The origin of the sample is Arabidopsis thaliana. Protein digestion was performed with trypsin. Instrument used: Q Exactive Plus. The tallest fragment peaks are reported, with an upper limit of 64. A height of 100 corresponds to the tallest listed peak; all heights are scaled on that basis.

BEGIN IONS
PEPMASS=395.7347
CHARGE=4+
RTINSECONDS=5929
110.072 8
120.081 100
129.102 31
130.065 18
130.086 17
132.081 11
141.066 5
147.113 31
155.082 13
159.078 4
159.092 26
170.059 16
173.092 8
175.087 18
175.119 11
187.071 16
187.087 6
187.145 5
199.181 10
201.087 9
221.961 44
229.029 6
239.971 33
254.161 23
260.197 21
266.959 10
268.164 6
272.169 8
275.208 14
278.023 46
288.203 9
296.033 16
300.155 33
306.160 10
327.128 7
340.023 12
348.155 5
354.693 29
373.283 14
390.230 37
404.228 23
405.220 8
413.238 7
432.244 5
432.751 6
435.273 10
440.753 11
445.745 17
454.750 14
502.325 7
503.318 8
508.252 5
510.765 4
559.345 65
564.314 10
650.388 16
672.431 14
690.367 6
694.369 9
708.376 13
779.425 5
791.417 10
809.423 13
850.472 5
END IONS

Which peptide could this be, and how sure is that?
{"RPKPGGDVTIGELLK": 0.99}

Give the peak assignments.
- y1, 147.11
- y2, 260.20
- y3, 373.28
- y3++, 187.15
- y4, 502.33
- y5, 559.35
- y6, 672.43
- b2, 254.16
- b7, 708.38
- b7++, 354.69
- b8++, 404.23
- b9++, 454.75
- y1-H2O, 129.10
- y1-NH3, 130.09
- b7-H2O, 690.37
- b9-H2O++, 445.75
- int. IGE, 300.16
- int. PGGD, 327.13
- int. IGEL, 413.24